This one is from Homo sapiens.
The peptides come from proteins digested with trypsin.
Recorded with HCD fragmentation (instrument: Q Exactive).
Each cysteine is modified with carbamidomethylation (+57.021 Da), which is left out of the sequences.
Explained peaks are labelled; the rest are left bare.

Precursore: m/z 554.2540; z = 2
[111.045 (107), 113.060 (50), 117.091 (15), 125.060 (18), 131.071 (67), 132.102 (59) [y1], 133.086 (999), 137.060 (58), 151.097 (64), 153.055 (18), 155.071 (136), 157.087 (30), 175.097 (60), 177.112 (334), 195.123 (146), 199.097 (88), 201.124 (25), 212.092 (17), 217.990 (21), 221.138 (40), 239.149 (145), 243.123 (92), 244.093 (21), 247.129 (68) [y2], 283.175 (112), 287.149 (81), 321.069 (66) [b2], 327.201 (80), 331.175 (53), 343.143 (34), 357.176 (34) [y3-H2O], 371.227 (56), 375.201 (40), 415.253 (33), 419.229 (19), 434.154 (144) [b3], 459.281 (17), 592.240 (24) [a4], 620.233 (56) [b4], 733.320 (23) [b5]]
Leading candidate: CCLWIQDL (fairly high)
PTMs: only the fixed ones | Elemental formula: C48H74N12O14S2 | Monoisotopic mass: 1106.4889 Da | Error: +4.1 ppm | Intensity explained: 13% | Backbone bonds with an ion: 6 of 7 | Protein match: Adenylosuccinate lyase (ADSL, P30566) | Taxon: Homo sapiens | Precursor neutral mass: 1106.493 Da | Residues the ladder does not order: none